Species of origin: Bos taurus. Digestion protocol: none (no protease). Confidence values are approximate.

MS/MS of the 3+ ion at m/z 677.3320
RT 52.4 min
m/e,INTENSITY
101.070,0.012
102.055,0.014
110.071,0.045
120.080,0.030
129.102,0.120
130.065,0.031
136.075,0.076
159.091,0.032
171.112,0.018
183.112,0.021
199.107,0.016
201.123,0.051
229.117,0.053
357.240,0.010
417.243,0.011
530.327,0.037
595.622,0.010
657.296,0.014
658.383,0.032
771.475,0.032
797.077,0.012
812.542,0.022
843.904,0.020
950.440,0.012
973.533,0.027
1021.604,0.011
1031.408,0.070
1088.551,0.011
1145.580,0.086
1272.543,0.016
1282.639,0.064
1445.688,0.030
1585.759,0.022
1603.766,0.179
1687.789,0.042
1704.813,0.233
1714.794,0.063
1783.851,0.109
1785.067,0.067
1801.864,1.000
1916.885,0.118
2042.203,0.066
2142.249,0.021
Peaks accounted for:
* 417.24 = y3 +ERI
* 530.33 = y4 +L
* 658.38 = y5 +Q
* 771.48 = y6 +L
* 973.53 = y8 +SD
* 1088.55 = y9 +D
* 1145.58 = y10 +G
* 1282.64 = y11 +H
* 1445.69 = y12 +Y
* 1603.77 = y14 +GT
* 1704.81 = y15 +T
* 1801.86 = y16 +P
* 1916.89 = y17 +D
* 229.12 = b2 +ID
* 1585.76 = y14-H2O
* 1687.79 = y15-NH3
* 843.90 = y15-H2O^2
* 1783.85 = y16-H2O
* 950.44 = y17-NH3^2
* 201.12 = a2
* 171.11 = int. PT-CO
* 199.11 = int. PT
* 657.30 = int. PTGTYH
* 101.07 = immonium Q
* 102.06 = immonium E
* 110.07 = immonium H
* 136.08 = immonium Y
Best candidate: IDPTGTYHGDSDLQLERI (99%)
Modified residues: none | Chemical formula: C87H136N24O32 | Theoretical neutral mass: 2028.9752 Da | Intensity explained: 80% | Cleavages seen: 13 of 17 | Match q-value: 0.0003 | Precursor neutral mass: 2028.974 Da